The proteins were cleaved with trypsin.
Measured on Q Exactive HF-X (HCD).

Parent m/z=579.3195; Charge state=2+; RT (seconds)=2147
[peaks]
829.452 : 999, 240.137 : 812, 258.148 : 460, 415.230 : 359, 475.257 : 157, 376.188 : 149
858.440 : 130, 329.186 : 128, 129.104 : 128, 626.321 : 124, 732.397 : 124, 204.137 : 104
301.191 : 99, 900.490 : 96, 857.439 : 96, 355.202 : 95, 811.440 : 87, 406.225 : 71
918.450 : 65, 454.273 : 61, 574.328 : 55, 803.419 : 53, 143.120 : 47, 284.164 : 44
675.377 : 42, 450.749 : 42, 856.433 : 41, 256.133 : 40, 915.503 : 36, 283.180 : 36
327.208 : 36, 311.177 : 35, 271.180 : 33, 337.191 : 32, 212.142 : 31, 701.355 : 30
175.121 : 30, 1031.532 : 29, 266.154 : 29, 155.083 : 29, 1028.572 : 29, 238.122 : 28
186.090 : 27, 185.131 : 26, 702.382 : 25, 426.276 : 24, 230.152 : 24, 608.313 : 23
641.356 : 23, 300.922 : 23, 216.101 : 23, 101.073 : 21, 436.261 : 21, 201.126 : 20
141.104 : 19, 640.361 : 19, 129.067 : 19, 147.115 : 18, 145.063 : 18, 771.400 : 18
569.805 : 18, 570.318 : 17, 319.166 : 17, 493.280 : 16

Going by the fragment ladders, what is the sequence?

The 2+ precursor at m/z 579.3195 corresponds to a neutral mass of 1156.624 Da.

y ladder, starting at 19.018 for water plus a proton, read from the C-terminus:
y1 147.115: +128.097 = K
y2 204.137: +57.022 = G
y3 319.166: +115.029 = D
y4 376.188: +57.022 = G
y5 475.257: +99.069 = V
y6 574.328: +99.071 = V
y7 675.377: +101.049 = T
y8 732.397: +57.020 = G
y9 829.452: +97.055 = P
y10 900.490: +71.038 = A
Delta mass, final y ion to intact peptide (MH+): 257.14 = perhaps E + K, or R + T (order unknown)

Start at 1.007 (a proton) and follow the b series from the N-terminus:
b2 145.063: +144.056 = perhaps G + S (order unknown)
b3 258.148: +113.085 = L/I
b4 329.186: +71.038 = A

From these steps alone: [gap 144.056]LAPGTVVGDGK. Any L could be I.

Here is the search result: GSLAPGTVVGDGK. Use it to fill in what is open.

144.056 Da is GS, whose residues add up to 144.053.
Calculated mass 1156.609 Da; observed 1156.624 Da.

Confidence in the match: 0.99
Annotated peaks: y1-18 = 129.104; b2 = 145.063; y1 = 147.115; internal-PG = 155.083; internal-LA = 185.131; internal-SL = 201.126; y2 = 204.137; a3 = 230.152; internal-PGT-18 = 238.122; b3-18 = 240.137; internal-PGT = 256.133; b3 = 258.148; a4 = 301.191; b4-18 = 311.177; y3 = 319.166; b4 = 329.186; internal-PGTV = 355.202; y4 = 376.188; y9-18^2+ = 406.225; y9^2+ = 415.230; y10^2+ = 450.749; internal-PGTVV = 454.273; y5 = 475.257; parent-18^2+ = 570.318; y6 = 574.328; y7 = 675.377; y8 = 732.397; y9-18 = 811.440; y9 = 829.452; y10 = 900.490